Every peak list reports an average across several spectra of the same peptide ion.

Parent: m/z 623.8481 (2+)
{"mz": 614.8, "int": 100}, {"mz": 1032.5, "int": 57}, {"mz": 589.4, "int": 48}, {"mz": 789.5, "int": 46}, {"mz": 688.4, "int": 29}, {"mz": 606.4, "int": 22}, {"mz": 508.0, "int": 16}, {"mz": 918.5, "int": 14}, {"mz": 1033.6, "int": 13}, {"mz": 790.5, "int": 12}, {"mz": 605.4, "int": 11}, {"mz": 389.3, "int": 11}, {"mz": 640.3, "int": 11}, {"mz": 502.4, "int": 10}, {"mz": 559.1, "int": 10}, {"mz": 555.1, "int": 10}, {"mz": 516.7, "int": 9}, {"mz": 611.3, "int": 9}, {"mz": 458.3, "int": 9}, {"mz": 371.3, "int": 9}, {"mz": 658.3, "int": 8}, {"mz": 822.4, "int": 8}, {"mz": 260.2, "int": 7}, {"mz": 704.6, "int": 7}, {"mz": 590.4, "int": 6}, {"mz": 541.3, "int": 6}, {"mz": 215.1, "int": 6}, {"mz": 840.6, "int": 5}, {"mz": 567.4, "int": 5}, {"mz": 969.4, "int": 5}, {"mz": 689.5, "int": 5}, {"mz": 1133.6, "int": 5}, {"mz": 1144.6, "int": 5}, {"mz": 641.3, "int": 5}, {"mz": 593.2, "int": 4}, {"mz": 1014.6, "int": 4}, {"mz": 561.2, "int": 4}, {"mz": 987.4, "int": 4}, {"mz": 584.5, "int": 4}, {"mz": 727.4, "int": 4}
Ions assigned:
ion	m/z
y2 +LK	260.2
y3 +E	389.3
y4 +I	502.4
y5 +S	589.4
y6 +V	688.4
y7 +T	789.5
y8 +E	918.5
y9 +N	1032.5
y9^2	516.7
y10 +T	1133.6
y10^2	567.4
b2 +LT	215.1
b4 +NE	458.3
b6 +TV	658.3
b9 +SIE	987.4
y3-18	371.3
y9-18	1014.6
y9-18^2	508.0
b5-18	541.3
b6-18	640.3
b7-18	727.4
b9-18	969.4
precursor-18^2	614.8
y5 iso1	590.4
y6 iso1	689.5
y7 iso1	790.5
y9 iso1	1033.6
Candidate: LTNETVSIELK (confident, 99%)
Elemental formula: C54H95N13O20
Order taken from the database: L10-K11

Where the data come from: The sample analysed here came from Schizosaccharomyces pombe. The data were collected using CID fragmentation. The fragment scans are low resolution (about ±0.5 m/z).